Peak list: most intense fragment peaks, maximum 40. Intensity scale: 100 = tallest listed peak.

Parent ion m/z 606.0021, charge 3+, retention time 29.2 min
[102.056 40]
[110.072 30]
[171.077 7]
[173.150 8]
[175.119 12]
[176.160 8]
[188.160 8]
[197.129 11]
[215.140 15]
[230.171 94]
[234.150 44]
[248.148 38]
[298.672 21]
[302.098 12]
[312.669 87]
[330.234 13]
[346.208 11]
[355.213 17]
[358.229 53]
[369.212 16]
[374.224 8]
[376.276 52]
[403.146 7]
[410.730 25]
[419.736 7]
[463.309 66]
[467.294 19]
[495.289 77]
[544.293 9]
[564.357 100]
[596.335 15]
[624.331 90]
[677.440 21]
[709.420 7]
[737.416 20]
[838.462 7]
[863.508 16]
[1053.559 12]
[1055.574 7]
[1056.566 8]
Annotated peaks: 376.276 y1, 463.309 y2, 564.357 y3, 677.440 y4, 863.508 y6, 358.229 b1, 495.289 b2, 248.148 b2^2, 624.331 b3, 312.669 b3^2, 737.416 b4, 369.212 b4^2, 838.462 b5, 419.736 b5^2, 410.730 b5-H2O^2, 330.234 a1, 467.294 a2, 596.335 a3, 709.420 a4, 197.129 int IT-H2O, 215.140 int IT, 302.098 int DGE, 403.146 int TDGE, 102.056 imm. E, 110.072 imm. H, 230.171 whole tag
ID: (+229.16)-QHEITDGEITSK(+229.16) - 0.99
PTMs: a TMT 6/10/11-plex tag on the N-terminus and a TMT 6/10/11-plex tag on K12 | Intensity explained: 84% | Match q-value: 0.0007 | Taxon: Mus musculus | Stretches of unproven order: G7-E8

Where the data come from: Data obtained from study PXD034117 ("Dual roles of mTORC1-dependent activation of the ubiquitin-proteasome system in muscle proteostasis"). organism=Mus musculus. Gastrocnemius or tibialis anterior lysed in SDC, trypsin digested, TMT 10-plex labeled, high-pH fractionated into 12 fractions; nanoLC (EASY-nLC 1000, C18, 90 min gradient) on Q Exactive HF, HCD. Sample details: material: skeletal muscle. Proteolysis was carried out with trypsin. Data were collected on Q Exactive HF.